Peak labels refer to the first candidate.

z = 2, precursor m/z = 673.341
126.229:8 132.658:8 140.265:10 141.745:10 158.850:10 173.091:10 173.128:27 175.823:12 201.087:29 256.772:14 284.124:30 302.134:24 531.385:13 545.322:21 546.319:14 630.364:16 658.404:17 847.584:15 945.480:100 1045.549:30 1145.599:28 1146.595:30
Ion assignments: 545.322 = y4, 658.404 = y5 +I, 945.480 = y8 +GDD, 1145.599 = y10 +TV, 201.087 = b2 +AE, 302.134 = b3 +T, 284.124 = b3-H2O, 173.091 = a2, 1146.595 = y10+i
Peptide: AETVGDDIAWLR (highly likely)
Modifications: none
Chemical formula: C59H92N16O20
Theoretical neutral mass: 1344.6674 Da
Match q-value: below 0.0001
Protein's organism: Ferrimicrobium acidiphilum
Observed mass: 1344.667 Da

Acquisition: The sample derives from Ferrimicrobium acidiphilum DSM 19497. Sample conditions: strain: DSM 19497; material: cells. Protease used: trypsin. Acquisition details: instrument Orbitrap Fusion, fragmentation HCD.